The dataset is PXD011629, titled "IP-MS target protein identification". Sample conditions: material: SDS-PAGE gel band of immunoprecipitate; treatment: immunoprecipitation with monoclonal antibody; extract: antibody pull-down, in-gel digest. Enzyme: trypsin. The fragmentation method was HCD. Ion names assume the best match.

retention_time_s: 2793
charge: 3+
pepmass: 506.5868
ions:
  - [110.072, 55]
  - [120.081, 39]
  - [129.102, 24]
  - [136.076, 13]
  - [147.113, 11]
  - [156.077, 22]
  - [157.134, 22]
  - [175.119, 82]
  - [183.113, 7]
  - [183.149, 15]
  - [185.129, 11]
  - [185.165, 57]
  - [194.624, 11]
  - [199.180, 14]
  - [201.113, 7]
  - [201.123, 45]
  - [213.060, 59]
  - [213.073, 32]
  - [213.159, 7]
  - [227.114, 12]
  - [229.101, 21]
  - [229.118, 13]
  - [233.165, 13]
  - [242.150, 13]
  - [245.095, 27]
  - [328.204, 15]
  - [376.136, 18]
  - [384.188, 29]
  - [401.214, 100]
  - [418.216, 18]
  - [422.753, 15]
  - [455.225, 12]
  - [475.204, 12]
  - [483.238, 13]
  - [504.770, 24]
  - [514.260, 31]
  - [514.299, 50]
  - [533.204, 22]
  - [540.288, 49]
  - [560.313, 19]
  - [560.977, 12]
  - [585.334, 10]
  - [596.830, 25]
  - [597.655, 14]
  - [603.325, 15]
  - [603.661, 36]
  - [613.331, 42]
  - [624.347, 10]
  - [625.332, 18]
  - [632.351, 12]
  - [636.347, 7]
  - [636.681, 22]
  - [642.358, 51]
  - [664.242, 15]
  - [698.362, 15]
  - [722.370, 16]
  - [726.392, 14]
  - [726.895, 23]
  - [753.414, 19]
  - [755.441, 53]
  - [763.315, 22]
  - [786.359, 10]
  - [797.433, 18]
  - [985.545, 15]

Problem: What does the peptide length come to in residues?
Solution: The peptide has 13 residues.

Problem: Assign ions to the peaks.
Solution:
175.119 y1
401.214 y3
201.113 y3(2+)
514.299 y4
642.358 y5
755.441 y6
985.545 y8
533.204 b5
664.242 b6
763.315 b7
384.188 y3-NH3
624.347 y5-H2O
625.332 y5-NH3
376.136 PM[+15.9949]M internal
475.204 PM[+15.9949]MV internal

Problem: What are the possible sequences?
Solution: SSNPM[+15.9949]MVLQLPER
How sure: probable, 95%
Close rivals: none found

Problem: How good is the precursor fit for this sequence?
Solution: Compared with the calculated m/z (506.5865), the error amounts to +0.5 ppm.

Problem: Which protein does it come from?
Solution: mRNA export factor RAE1 (RAE1, P78406, Homo sapiens), residues 160 to 172.